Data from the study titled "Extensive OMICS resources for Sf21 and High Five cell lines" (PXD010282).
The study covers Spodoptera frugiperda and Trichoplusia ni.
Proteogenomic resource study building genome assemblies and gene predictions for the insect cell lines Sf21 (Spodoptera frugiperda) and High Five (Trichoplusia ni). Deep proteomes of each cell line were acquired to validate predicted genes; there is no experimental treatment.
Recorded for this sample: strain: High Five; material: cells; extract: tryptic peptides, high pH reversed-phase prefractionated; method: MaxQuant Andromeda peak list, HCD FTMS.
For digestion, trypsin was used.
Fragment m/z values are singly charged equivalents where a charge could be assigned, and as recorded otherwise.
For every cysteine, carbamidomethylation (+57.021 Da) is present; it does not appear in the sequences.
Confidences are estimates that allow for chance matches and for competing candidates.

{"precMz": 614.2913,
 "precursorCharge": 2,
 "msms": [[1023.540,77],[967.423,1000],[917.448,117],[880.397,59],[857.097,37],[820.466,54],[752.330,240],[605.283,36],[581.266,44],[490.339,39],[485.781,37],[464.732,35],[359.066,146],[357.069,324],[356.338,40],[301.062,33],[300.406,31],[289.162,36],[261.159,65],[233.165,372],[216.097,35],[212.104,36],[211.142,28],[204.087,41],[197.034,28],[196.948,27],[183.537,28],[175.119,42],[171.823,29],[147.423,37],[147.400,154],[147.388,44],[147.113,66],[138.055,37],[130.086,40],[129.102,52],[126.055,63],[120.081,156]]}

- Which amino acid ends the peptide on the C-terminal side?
  That is arginine (R).

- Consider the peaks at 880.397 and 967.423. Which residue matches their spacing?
  The residue matching the gap of 87.026 is serine (S), residue mass 87.032.

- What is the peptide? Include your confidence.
  FISQGNYENR
Estimated confidence: confident, 99%

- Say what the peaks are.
  y_1 +R (175.119), y_2 +N (289.162), y_4 +YE (581.266), y_6 +GN (752.330), y_7 +Q (880.397), y_8 +S (967.423), b_2 +FI (261.159), a_2 (233.165), precursor-H2O++ (605.283), SQ internal (216.097), imm. F (120.081)